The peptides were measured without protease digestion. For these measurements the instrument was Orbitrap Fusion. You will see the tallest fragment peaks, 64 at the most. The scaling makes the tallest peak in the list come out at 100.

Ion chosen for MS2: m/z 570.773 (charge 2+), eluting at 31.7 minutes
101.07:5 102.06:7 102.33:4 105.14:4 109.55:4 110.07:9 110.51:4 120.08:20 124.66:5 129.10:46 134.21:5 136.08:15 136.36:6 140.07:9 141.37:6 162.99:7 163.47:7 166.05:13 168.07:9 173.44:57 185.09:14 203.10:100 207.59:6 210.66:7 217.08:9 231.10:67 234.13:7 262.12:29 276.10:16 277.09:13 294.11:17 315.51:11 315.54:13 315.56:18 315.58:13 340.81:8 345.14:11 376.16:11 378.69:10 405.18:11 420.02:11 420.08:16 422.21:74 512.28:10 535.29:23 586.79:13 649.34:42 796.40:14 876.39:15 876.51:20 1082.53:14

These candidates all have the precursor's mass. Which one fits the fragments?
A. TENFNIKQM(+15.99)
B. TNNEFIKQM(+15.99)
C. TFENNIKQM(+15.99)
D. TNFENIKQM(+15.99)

Answer: A
b and y ions with a match: 8 for A, 4 for B, 5 for C and 5 for D.

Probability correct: 99%
Peak assignments: 203.10 a2 | 422.21 y3 | 231.10 b2 | 649.34 y5 | 262.12 internal NF | 535.29 y4 | 120.08 Imm-F | 294.11 y2 | 276.10 y2-18 | 796.40 y6 | 166.05 y1 | 277.09 y2-17 | 376.16 internal NFN | 345.14 b3 | 405.18 y3-17 | 234.13 internal NF-28 | 102.06 Imm-E | 101.07 Imm-Q